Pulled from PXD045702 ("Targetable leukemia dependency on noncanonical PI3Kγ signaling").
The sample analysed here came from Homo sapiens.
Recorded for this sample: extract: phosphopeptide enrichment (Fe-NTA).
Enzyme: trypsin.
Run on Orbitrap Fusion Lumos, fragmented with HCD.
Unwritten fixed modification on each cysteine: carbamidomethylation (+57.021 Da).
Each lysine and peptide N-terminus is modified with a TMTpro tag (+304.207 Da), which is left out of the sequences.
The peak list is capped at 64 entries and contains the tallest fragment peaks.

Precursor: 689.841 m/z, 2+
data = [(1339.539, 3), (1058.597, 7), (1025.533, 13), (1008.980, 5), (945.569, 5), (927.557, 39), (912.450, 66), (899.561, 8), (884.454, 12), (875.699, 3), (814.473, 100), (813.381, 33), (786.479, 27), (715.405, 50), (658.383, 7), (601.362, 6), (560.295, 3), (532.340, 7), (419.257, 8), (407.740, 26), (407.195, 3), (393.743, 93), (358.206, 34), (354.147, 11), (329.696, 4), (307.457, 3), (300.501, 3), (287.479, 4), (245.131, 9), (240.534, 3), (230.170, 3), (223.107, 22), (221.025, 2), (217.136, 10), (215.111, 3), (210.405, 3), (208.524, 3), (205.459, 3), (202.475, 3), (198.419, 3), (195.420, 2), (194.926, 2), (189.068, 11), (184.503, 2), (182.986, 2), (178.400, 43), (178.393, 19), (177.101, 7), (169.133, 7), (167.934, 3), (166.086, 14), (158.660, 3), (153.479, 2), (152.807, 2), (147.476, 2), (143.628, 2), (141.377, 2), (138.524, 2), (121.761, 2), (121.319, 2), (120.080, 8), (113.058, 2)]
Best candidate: NLS[Phospho]GGVLMGF - 0.99
Mods: phosphorylation on S3; Formula: C52[13C]7H97N12[15N]2O19PS; Explained intensity: 55%; Bond coverage: 7 of 9; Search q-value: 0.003; Source protein: C-myc promoter-binding protein (DENND4A, Q7Z401); Species: Homo sapiens; Neutral mass: 1377.667 Da; Stretches of unproven order: S3-G5
Ions assigned: 166.086 (y1); 223.107 (y2); 354.147 (y3); 419.257 (b1); 532.340 (b2); 813.381 (b5); 912.450 (b6); 1025.533 (b7); 601.362 (b3-H3PO4); 658.383 (b4-H3PO4); 715.405 (b5-H3PO4); 814.473 (b6-H3PO4); 927.557 (b7-H3PO4); 1058.597 (b8-H3PO4); 884.454 (a6); 189.068 (internal-MG); 217.136 (internal-LM-CO); 245.131 (internal-LM); 120.080 (Imm-F)